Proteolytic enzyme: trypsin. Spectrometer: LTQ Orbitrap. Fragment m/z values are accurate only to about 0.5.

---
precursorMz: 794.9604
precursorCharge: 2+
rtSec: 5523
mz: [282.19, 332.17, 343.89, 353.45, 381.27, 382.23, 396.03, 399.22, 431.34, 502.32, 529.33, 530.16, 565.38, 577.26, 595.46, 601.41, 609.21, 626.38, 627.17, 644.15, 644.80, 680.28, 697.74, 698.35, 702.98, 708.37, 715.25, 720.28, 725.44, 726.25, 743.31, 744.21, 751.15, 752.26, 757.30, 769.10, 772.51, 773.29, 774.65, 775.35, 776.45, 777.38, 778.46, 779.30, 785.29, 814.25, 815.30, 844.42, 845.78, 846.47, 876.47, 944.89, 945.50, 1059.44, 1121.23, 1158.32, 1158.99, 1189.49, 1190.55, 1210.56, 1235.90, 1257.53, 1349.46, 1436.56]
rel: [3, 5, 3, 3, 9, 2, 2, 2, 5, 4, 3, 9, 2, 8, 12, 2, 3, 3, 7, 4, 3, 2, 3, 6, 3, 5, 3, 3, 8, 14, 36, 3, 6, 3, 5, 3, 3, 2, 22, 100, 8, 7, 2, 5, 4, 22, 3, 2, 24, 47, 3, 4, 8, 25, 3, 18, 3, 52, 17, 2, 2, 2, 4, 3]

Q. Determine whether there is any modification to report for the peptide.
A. Yes, this peptide has a heavy SILAC label on K15.

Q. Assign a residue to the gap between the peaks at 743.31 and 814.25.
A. With a residue mass of 71.04, alanine (A) matches the gap of 70.94.

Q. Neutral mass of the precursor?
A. Result 1587.906 Da; calc: (m/z − 1.00728) × 2.

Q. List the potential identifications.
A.
1. SPFVVNVAPPLDLSK(+6.02) (0.99)

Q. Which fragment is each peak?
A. 332.17: b3+, 502.32: a5+, 530.16: b5+, 626.38: b6-H2O+, 627.17: b6-NH3+, 644.15: b6+, 702.98: y13++, 725.44: b7-H2O+, 726.25: b7-NH3+, 743.31: b7+, 744.21: b7+ 13C, 757.30: y7-H2O+, 775.35: y7+, 776.45: y7+ 13C, 814.25: b8+, 815.30: b8+ 13C, 846.47: y8+, 945.50: y9+, 1059.44: y10+, 1158.32: y11+, 1257.53: y12+, 1349.46: b13+, 1436.56: b14+